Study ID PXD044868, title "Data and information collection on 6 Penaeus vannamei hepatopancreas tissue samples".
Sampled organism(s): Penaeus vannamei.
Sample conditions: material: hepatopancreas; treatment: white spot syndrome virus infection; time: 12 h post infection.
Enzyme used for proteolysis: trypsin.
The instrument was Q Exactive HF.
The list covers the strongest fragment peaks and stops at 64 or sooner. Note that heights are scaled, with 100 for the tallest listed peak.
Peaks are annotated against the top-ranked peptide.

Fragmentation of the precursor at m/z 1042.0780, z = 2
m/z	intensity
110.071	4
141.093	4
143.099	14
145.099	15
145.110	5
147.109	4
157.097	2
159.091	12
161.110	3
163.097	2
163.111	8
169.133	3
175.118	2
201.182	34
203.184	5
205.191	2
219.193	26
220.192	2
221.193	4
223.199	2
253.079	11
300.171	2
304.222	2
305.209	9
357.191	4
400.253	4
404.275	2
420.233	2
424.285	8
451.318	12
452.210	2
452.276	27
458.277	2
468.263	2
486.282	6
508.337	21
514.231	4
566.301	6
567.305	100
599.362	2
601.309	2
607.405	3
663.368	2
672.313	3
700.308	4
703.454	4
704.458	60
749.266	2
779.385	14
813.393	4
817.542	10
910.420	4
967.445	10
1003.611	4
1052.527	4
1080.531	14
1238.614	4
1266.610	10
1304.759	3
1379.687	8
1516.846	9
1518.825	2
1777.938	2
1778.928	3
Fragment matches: [(451.318, "y1 +K(itraq8)"), (508.337, "y2 +G"), (607.405, "y3 +V"), (704.458, "y4 +P"), (817.542, "y5 +L"), (1003.611, "y6 +W"), (1304.759, "y9 +MGL"), (1516.846, "y11 +PD"), (452.276, "b1 +(itraq8)-F"), (567.305, "b2 +D"), (779.385, "b4 +PD"), (910.420, "b5 +M"), (967.445, "b6 +G"), (1080.531, "b7 +L"), (1266.610, "b8 +W"), (1379.687, "b9 +L"), (424.285, "a1"), (1052.527, "a7"), (1238.614, "a8"), (157.097, "internal VG"), (300.171, "internal LW"), (357.191, "internal GLW"), (514.231, "internal PDMGL"), (700.308, "internal PDMGLW"), (159.091, "imm(W)"), (305.209, "intact tag")]
Best match: (itraq8)-FDPDMGLWLPVGK(itraq8)
How sure: 99%
Mods: an iTRAQ 8-plex tag on the N-terminus and an iTRAQ 8-plex tag on K13; Chemical formula: C84[13C]14H151N21[15N]2O24S; Mass error: -0.9 ppm; Share of listed intensity explained: 64%; Bonds covered: 11 of 12; Stretches of unproven order: P3-D4